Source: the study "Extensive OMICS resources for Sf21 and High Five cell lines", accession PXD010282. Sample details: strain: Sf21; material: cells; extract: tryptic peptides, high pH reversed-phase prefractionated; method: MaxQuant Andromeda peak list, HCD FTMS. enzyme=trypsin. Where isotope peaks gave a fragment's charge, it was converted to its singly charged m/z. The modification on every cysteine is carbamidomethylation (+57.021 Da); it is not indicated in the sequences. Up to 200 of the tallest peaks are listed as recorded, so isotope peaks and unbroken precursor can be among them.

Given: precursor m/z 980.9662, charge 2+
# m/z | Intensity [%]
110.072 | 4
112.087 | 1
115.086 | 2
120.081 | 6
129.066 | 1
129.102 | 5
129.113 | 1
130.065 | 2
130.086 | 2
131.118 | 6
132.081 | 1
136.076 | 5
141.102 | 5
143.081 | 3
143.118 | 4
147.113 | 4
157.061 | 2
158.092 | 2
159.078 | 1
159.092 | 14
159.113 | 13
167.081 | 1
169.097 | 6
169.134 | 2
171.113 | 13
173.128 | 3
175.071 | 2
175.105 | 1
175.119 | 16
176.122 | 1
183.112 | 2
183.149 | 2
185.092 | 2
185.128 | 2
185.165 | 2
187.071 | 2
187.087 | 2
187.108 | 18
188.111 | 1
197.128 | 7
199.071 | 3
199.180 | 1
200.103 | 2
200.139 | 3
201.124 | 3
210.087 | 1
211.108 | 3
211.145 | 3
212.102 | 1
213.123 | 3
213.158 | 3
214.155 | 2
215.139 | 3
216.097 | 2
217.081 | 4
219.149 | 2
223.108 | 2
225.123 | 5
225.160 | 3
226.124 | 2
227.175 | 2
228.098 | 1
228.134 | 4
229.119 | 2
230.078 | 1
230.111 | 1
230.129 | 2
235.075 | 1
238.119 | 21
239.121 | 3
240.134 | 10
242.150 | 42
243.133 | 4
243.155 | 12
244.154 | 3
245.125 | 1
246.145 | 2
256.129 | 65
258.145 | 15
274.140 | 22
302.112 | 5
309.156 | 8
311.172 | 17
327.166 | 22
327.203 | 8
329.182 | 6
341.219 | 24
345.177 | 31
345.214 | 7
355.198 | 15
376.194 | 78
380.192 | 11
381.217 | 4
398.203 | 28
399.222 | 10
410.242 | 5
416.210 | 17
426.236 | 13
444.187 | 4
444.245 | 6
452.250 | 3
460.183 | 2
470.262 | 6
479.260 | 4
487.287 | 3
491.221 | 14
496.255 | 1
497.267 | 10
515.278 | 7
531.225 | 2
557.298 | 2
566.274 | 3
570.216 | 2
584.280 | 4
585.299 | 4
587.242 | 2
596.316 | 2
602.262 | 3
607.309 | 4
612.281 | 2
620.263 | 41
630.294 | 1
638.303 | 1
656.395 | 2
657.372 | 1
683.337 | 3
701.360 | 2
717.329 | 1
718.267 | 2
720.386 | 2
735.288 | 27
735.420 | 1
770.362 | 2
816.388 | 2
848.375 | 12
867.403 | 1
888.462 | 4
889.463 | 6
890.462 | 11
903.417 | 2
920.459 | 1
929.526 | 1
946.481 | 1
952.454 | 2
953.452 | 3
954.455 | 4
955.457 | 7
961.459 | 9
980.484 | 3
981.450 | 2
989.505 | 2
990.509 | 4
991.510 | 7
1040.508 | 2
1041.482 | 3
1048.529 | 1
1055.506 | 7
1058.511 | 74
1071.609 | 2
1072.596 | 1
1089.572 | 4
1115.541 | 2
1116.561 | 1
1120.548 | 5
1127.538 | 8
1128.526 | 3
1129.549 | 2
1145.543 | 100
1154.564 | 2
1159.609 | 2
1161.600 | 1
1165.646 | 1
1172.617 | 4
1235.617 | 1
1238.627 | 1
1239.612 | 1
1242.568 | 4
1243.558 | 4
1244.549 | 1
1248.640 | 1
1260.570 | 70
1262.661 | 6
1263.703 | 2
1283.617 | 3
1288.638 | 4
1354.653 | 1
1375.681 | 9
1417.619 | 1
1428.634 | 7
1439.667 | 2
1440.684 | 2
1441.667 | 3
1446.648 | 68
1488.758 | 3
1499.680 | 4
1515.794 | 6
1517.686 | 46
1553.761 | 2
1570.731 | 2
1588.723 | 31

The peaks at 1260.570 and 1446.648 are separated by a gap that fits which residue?
The gap equals 186.078 and corresponds to tryptophan (W), which has a residue mass of 186.079.

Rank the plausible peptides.
VSSVAAWDSPLIDEDGGSR (0.99)

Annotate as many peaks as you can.
y11 (1145.543) | y4 (376.194) | y10 (1058.511) | y12 (1260.570) | y13 (1446.648) | b3-H2O (256.129) | y14 (1517.686) | internal VAA (242.150) | y6 (620.263) | internal SSVA (345.177) | y15 (1588.723) | y7 (735.288) | b3 (274.140) | b2 (187.108) | y1 (175.119) | b4-H2O (355.198) | internal SVA (258.145) | imm W (159.092) | y5 (491.221) | a2 (159.113) | b5-H2O (426.236) | internal VA (171.113) | y8 (848.375) | internal VAA M+1 (243.155) | internal SVA-H2O (240.134) | b6-H2O (497.267) | y9 (961.459) | y11-H2O (1127.538) | y13-H2O (1428.634) | b6 (515.278) | b2-H2O (169.097) | internal SVAA (329.182) | b5 (444.245) | internal WD (302.112) | internal VA-CO (143.118) | internal AAWD (444.187) | y14-H2O (1499.680) | y12-H2O (1242.568) | internal ID-CO (201.124) | internal AA (143.081) | internal PL (211.145) | y11-NH3 (1128.526) | a6 (487.287) | y10-NH3 (1041.482) | b7 (701.360) | y1-NH3 (158.092) | b9 (903.417) | internal AWDS (460.183) | y7-NH3 (718.267) | internal PL-CO (183.149) | internal SP (185.092) | y10-H2O (1040.508) | internal AA-CO (115.086) | a3 (246.145) | internal SS (175.071) | b8 (816.388) | internal SS-H2O (157.061) | internal ID (229.119) | internal LI (227.175) | internal DGG (230.078) | y1 M+1 (176.122) | b2 M+1 (188.111) | internal SP-H2O (167.081) | internal LI-CO (199.180) | imm R-NH3 (112.087) | imm R (129.113) | y2-NH3 (245.125)

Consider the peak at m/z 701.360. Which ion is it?
What appears at m/z 701.360 is b7, namely the first 7 residues (VSSVAAW), charge 1+.

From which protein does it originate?
MRG/MORF4L-binding protein isoform X1 (LOC118277591, A0A2H1W8K2, Spodoptera frugiperda), residues 215 to 233.

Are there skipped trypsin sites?
Missed cleavages: none.

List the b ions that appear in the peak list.
b2, b3, b5, b6, b7, b8 and b9.